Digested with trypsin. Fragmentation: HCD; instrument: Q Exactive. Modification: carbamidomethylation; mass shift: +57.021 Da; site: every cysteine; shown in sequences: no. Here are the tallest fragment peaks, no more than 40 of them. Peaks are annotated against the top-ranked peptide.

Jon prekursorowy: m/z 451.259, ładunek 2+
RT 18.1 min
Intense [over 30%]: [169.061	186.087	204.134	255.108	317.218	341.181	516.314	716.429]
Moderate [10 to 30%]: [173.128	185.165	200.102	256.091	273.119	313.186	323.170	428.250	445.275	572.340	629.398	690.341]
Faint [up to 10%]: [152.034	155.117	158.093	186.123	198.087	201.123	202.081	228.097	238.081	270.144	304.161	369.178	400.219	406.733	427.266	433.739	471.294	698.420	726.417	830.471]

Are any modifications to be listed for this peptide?
No, there is none to report.

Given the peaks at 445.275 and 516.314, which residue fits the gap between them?
The difference is 71.039, which corresponds to alanine (A), residue mass 71.037.

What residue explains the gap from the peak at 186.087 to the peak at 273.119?
Taking the difference yields 87.032, in agreement with serine (S), residue mass 87.032.

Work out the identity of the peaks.
204.134,y2 +GK
317.218,y3 +L
445.275,y4 +Q
516.314,y5 +A
629.398,y6 +L
716.429,y7 +S
830.471,y8 +N
186.087,b2 +AN
273.119,b3 +S
186.123,y2-H2O
427.266,y4-H2O
428.250,y4-NH3
698.420,y7-H2O
406.733,y8-H2O^2
169.061,b2-NH3
255.108,b3-H2O
256.091,b3-NH3
369.178,b4-NH3
158.093,a2
173.128,int. SL-CO
200.102,int. AQ
201.123,int. SL
202.081,int. NS
313.186,int. LAQ
400.219,int. SLAQ

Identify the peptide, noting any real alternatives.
{"ANSLAQLGK": 0.99}